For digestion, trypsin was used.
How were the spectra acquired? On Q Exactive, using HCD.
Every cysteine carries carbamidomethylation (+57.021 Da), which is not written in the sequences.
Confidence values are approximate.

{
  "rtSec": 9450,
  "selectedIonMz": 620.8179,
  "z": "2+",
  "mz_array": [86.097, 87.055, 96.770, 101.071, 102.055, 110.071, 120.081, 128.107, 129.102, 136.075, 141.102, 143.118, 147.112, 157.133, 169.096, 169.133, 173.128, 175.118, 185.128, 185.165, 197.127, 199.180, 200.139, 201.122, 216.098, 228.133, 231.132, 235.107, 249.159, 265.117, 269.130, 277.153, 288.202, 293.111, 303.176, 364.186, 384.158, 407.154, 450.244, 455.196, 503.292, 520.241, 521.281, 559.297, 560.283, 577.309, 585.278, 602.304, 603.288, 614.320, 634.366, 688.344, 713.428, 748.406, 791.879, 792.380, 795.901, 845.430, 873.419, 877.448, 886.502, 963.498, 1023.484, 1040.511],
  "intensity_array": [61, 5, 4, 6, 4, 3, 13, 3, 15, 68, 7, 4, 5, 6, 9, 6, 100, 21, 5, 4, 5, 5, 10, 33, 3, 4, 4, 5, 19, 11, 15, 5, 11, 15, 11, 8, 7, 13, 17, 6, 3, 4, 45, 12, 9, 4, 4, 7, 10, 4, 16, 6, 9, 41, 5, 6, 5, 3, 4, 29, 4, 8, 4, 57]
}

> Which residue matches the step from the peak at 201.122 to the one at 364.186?
The gap comes to 163.064. The residue that fits is tyrosine (Y), residue mass 163.063.

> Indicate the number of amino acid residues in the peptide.
Number of residues: 11.

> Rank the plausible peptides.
{"SIYENIAFGAR": "99%"}

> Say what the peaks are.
{"86.10": "immonium L/I", "87.06": "immonium N", "102.06": "immonium E", "120.08": "immonium F", "136.08": "immonium Y", "157.13": "int IA-CO", "173.13": "a2", "175.12": "y1", "185.13": "int IA", "200.14": "int NI-CO", "201.12": "b2", "228.13": "int NI", "249.16": "int IY-CO", "265.12": "int YE-CO", "277.15": "int IY", "293.11": "int YE", "303.18": "y3", "364.19": "b3", "407.15": "int YEN", "450.24": "y4", "520.24": "int IYEN", "521.28": "y5", "634.37": "y6", "748.41": "y7", "877.45": "y8", "1023.48": "y9-NH3", "1040.51": "y9"}

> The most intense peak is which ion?
Ion a2 is the peak at m/z 173.128: the first 2 residues (SI), charge 1+, minus CO.

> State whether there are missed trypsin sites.
No, none.

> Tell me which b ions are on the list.
b2 and b3.

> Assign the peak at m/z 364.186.
The peak at m/z 364.186 is the ion b3, which here means the first 3 residues (SIY), charge 1+.